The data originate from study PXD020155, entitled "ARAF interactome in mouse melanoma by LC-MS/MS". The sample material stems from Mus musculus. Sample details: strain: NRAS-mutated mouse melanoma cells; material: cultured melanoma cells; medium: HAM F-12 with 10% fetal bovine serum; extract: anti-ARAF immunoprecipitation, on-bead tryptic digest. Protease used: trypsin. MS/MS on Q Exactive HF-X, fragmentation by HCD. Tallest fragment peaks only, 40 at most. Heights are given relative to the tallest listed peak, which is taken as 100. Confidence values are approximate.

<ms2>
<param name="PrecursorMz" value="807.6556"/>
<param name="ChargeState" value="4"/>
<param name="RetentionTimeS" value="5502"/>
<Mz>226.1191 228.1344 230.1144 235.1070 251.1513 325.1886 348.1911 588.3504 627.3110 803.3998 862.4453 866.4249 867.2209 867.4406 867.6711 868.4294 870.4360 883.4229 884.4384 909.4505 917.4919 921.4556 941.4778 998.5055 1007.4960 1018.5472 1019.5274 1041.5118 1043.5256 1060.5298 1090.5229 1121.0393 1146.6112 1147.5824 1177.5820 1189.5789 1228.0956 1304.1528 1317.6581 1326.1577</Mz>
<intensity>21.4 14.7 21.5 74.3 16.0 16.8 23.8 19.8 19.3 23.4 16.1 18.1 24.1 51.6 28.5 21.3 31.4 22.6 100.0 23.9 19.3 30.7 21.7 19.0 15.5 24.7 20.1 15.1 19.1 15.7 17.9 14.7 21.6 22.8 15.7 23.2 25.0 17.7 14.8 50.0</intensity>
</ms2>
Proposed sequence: SFLTQPVTLLDIYTHWQQTSELGQKQK with a calcium ion in place of two protons (+37.947 Da) (unlocalised)
Confidence: tentative, 40%
Fragment ions:
884.4384 b15^2+
235.1070 b2
1326.1577 y22^2+
1228.0956 y20^2+
1018.5472 y9
348.1911 b3
803.3998 prec-17^4+
1146.6112 y10
230.1144 internal-TQ
226.1191 internal-QP
588.3504 y5
917.4919 y8
998.5055 y25^3+
325.1886 internal-QPV
1177.5820 y19^2+
1041.5118 b17^2+
1317.6581 y22-17^2+
1121.0393 y18^2+